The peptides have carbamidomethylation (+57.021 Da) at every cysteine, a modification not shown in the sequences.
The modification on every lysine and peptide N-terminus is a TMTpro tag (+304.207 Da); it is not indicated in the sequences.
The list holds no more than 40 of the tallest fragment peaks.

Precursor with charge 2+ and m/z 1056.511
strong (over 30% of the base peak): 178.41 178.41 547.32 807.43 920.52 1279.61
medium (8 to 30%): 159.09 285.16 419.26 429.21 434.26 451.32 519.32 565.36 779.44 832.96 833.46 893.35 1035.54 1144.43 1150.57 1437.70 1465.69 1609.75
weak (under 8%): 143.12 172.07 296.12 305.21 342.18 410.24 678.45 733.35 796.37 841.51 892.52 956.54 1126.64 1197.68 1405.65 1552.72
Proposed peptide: NQPYIDDEWSGLNGLS, 99%
Modified residues: only the fixed ones
Elemental formula: C87[13C]7H139N21[15N]2O32
Monoisotopic mass: 2111.0132 Da
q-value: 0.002
From protein: Protein LYRIC (MTDH, Q86UE4)
Position in protein: 371-386
Stretches of unproven order: P3-Y4, L12-S16
Annotation:
b1 419.26
b2 547.32
b4 807.43
b5 920.52
b6 1035.54
b7 1150.57
b8 1279.61
b9 1465.69
b10 1552.72
b11 1609.75
a2 519.32
a4 779.44
a5 892.52
a9 1437.70
NG internal 172.07
GLN internal 285.16
GLNG internal 342.18
imm. W 159.09
whole tag 305.21

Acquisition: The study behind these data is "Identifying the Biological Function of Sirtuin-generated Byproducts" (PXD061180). Organism of origin: Homo sapiens. Sample details: strain: HCT116; material: cell lysate; extract: soluble fraction after 48-58 °C heat gradient; multiplexed treatments: water control, O-acetyl-ADP-ribose, ADP-ribose, nicotinamide, NAD, AMP (1 mM each). Protease: trypsin. Instrument: Orbitrap Fusion Lumos; fragmentation: HCD.